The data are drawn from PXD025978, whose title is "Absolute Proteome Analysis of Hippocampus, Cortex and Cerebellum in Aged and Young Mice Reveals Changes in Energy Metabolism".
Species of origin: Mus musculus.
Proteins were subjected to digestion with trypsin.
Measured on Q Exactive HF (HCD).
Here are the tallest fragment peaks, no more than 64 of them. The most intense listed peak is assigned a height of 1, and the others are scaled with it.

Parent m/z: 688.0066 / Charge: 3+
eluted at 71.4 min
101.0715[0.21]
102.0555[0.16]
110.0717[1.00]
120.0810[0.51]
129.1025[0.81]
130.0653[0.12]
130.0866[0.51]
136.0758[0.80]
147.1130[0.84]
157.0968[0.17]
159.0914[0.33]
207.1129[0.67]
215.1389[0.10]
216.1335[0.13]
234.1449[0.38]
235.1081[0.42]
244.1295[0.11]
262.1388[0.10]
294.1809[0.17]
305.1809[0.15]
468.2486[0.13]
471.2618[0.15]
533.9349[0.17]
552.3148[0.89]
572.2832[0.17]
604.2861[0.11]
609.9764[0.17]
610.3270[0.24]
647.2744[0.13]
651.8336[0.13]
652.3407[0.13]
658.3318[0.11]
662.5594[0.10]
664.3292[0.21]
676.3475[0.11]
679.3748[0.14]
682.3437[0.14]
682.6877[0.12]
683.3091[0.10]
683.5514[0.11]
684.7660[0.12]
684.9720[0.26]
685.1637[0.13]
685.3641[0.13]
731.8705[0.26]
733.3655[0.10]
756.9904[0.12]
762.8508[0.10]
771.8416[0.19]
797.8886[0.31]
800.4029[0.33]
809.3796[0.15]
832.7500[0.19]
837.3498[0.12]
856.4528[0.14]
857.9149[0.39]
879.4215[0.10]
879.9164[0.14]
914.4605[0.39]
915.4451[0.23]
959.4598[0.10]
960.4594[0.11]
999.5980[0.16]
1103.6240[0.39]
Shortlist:
  AYLDHFSRALQYEYASK [0.99]
PTMs: none
Calculated mass: 2060.9956 Da
Cleavages seen: 12 of 16
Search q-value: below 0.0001
Source protein: Inactive hydroxysteroid dehydrogenase-like protein 1 (Hsdl1, Q8BTX9)
Position in protein: 223-239
Order taken from the database: S7-Q11
Identified fragments: 101.0715 [imm Q], 102.0555 [imm E], 110.0717 [imm H], 120.0810 [imm F], 129.1025 [y1-H2O], 130.0866 [y1-NH3], 136.0758 [imm Y], 147.1130 [y1], 207.1129 [a2], 216.1335 [y2-H2O], 234.1449 [y2], 235.1081 [b2], 305.1809 [y3], 468.2486 [y4], 609.9764 [y15^3+], 651.8336 [b11^2+], 652.3407 [b11^2+ iso1], 658.3318 [y11^2+], 664.3292 [y16^3+], 731.8705 [y12^2+], 733.3655 [b12^2+], 797.8886 [b13^2+], 800.4029 [y13^2+], 857.9149 [y14^2+], 879.4215 [b14^2+], 879.9164 [b14^2+ iso1], 914.4605 [y15^2+]